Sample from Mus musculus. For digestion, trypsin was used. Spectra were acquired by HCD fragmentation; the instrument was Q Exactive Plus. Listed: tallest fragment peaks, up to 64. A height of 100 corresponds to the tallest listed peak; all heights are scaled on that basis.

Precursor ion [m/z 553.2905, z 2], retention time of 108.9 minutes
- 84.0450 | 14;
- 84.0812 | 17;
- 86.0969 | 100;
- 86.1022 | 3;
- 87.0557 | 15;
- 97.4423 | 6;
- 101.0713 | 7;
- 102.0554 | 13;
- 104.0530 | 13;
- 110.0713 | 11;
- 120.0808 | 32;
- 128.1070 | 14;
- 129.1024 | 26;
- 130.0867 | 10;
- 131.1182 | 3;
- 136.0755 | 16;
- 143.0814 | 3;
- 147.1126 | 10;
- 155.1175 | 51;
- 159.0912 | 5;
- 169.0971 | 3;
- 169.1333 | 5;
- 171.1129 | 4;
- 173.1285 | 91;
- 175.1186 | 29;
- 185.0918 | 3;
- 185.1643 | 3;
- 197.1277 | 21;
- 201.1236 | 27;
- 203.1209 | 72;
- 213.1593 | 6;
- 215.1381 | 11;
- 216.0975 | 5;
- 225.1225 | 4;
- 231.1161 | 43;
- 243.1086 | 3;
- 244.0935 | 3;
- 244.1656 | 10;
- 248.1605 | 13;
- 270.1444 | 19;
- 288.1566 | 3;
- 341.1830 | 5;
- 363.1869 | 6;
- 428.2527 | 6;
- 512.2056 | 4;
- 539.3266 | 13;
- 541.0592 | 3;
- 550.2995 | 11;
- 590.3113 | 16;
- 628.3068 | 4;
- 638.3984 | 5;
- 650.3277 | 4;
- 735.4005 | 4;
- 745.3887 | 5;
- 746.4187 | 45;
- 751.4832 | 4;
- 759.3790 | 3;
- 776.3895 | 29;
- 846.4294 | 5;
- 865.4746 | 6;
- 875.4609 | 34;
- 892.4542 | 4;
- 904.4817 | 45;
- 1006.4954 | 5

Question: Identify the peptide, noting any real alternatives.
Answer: VMVWNLDTK
Reliability: confident, 99%
Runners-up: none found

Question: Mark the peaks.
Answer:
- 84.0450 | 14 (?);
- 84.0812 | 17 (K-NH3 immonium);
- 86.0969 | 100 (L/I immonium);
- 86.1022 | 3 (?);
- 87.0557 | 15 (N immonium);
- 97.4423 | 6 (?);
- 101.0713 | 7 (?);
- 102.0554 | 13 (?);
- 104.0530 | 13 (M immonium);
- 110.0713 | 11 (?);
- 120.0808 | 32 (?);
- 128.1070 | 14 (?);
- 129.1024 | 26 (y1-H2O);
- 130.0867 | 10 (y1-NH3);
- 131.1182 | 3 (?);
- 136.0755 | 16 (?);
- 143.0814 | 3 (?);
- 147.1126 | 10 (y1);
- 155.1175 | 51 (?);
- 159.0912 | 5 (W immonium);
- 169.0971 | 3 (?);
- 169.1333 | 5 (?);
- 171.1129 | 4 (?);
- 173.1285 | 91 (?);
- 175.1186 | 29 (?);
- 185.0918 | 3 (?);
- 185.1643 | 3 (?);
- 197.1277 | 21 (?);
- 201.1236 | 27 (?);
- 203.1209 | 72 (a2);
- 213.1593 | 6 (?);
- 215.1381 | 11 (?);
- 216.0975 | 5 (?);
- 225.1225 | 4 (?);
- 231.1161 | 43 (b2);
- 243.1086 | 3 (?);
- 244.0935 | 3 (?);
- 244.1656 | 10 (?);
- 248.1605 | 13 (y2);
- 270.1444 | 19 (?);
- 288.1566 | 3 (?);
- 341.1830 | 5 (?);
- 363.1869 | 6 (y3);
- 428.2527 | 6 (?);
- 512.2056 | 4 (?);
- 539.3266 | 13 (?);
- 541.0592 | 3 (?);
- 550.2995 | 11 (?);
- 590.3113 | 16 (y5);
- 628.3068 | 4 (?);
- 638.3984 | 5 (?);
- 650.3277 | 4 (?);
- 735.4005 | 4 (?);
- 745.3887 | 5 (?);
- 746.4187 | 45 (?);
- 751.4832 | 4 (?);
- 759.3790 | 3 (?);
- 776.3895 | 29 (y6);
- 846.4294 | 5 (?);
- 865.4746 | 6 (?);
- 875.4609 | 34 (y7);
- 892.4542 | 4 (?);
- 904.4817 | 45 (?);
- 1006.4954 | 5 (y8)